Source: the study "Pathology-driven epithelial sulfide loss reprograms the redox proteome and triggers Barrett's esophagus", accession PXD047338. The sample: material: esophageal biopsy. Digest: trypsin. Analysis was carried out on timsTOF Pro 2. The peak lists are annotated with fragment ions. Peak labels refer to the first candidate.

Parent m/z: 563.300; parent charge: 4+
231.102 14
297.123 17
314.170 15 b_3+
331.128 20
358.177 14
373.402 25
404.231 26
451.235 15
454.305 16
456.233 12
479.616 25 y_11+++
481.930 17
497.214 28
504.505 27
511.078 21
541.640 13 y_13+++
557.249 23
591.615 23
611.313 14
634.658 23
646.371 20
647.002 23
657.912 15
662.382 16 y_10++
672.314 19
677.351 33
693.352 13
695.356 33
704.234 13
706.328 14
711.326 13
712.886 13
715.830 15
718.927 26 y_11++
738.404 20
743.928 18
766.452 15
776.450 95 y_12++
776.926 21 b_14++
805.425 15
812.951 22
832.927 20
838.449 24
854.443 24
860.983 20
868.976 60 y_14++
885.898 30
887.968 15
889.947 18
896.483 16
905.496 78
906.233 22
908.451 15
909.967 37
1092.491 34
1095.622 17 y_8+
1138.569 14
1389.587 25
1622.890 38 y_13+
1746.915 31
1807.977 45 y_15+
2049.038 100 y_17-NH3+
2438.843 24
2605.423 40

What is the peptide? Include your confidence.
ALEEANADLEVKIRDWHLK
Estimated confidence: firm, 99%
Other contenders: nothing close